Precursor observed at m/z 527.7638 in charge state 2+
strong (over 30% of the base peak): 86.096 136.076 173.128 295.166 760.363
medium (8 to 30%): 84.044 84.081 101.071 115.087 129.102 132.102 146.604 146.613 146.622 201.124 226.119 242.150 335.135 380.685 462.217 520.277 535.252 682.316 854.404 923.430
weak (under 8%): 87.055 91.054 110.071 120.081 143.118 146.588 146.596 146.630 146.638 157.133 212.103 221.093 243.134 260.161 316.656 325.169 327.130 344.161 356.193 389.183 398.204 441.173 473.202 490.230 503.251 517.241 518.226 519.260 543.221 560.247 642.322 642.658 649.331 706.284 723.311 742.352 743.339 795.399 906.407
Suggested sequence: TVYGNPQYL
Certainty: probable, 95%
Competing matches: nothing close
Mods: none; Molecular formula: C49H71N11O15; Error: -0.1 ppm; Cleavages seen: 4 of 8; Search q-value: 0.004; Organism: Homo sapiens
Annotated peaks:
mz,ion
132.102,y1
295.166,y2
520.277,y4
854.404,y7
201.124,b2
535.252,b5
760.363,b7
923.430,b8
503.251,y4-NH3
517.241,b5-H2O
518.226,b5-NH3
742.352,b7-H2O
743.339,b7-NH3
906.407,b8-NH3
173.128,a2
212.103,int. NP
221.093,int. YG
226.119,int. PQ
335.135,int. YGN
389.183,int. PQY
84.044,immonium Q-NH3
86.096,immonium L/I
87.055,immonium N
101.071,immonium Q
136.076,immonium Y

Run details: The sample under study is from Homo sapiens. Sample details: run type: fraction series; strain: SK-N-MC expressing HLA-A*02:01; material: cells; health: Ewing sarcoma; treatment: interferon gamma; dose: 100 IU/mL; time: 24 h; extract: HLA class I peptides (bb7.2 immunoprecipitation); fraction: 7. The analysis was done without digesting the sample with a protease. Mass spectrometer Orbitrap Fusion, fragmentation HCD.